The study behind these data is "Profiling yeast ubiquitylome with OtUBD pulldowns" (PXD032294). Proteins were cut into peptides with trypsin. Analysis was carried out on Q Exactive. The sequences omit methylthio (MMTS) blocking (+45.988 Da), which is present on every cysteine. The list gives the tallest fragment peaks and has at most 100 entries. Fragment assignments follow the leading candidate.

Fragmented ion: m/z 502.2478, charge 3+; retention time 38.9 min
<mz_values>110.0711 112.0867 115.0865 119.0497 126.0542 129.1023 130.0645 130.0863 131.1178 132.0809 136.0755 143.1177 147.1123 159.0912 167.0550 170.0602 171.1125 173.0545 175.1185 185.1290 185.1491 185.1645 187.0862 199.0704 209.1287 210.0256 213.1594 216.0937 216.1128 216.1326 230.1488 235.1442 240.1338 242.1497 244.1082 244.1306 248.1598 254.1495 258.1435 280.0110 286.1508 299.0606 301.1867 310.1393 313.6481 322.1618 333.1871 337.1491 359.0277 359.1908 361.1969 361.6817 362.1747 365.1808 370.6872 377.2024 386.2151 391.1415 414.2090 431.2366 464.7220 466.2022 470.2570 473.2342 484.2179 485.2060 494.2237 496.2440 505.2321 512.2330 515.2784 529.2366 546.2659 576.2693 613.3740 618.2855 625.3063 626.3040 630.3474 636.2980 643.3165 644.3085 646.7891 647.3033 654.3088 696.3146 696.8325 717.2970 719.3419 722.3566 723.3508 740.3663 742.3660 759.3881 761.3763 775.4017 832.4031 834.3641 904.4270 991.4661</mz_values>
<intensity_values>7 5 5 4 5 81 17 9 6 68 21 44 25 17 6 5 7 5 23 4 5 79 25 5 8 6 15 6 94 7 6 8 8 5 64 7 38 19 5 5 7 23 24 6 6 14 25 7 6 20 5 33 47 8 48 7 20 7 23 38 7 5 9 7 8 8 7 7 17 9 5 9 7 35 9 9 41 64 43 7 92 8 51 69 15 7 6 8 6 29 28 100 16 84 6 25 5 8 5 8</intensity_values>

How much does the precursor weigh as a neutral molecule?
Multiplying (m/z − 1.00728) by 3 gives a neutral mass of 1503.722 Da.

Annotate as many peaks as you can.
175.1185 -> y1; 333.1871 -> y3; 505.2321 -> y5; 576.2693 -> y6; 647.3033 -> y7; 775.4017 -> y8; 991.4661 -> y10; 496.2440 -> y10^2; 618.2855 -> y12^2; 646.7891 -> y13^2; 696.3146 -> y14^2; 213.1594 -> b2; 216.0937 -> y4-17^2; 185.1645 -> a2; 112.0867 -> Imm-R-17

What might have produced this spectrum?
LVGDESEKAAGDASR
ID confidence: 99%
Could also be: -

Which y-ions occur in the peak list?
y1, y3, y5, y6, y7, y8, y10, y12, y13 and y14.